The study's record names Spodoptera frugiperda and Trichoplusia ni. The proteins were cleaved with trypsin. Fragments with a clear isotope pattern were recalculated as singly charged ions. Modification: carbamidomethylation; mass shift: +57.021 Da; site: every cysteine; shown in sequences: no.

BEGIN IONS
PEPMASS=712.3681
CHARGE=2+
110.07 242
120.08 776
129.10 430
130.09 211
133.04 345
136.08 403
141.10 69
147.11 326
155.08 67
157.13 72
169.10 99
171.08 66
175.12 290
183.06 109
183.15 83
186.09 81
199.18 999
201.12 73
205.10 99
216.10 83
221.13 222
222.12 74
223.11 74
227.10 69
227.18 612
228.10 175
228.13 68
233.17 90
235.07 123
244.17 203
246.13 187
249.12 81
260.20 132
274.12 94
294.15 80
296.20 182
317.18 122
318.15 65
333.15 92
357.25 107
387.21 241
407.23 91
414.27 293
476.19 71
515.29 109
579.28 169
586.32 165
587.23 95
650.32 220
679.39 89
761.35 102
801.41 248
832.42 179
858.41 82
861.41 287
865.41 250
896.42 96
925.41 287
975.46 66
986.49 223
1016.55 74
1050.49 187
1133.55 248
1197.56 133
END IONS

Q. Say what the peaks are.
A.
ion	m/z
F immonium	120.08
y1-18	129.10
y1-17	130.09
y1	147.11
a2	199.18
b2	227.18
y2	260.20
internal-FGQ	333.15
y3	407.23
y5-64	515.29
y5	579.28
y6-64	586.32
y6	650.32
y7-17	761.35
y8-64	801.41
y8	865.41
y9-18	975.46
y10-64	986.49
y10	1050.49
y11-64	1133.55
y11	1197.56

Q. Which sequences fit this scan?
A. LLFGQSQAGDM(ox)LK (near certain)

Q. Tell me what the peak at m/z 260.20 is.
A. Ion: y2. m/z: 260.20. Corresponds to the last 2 residues (LK), charge 1+.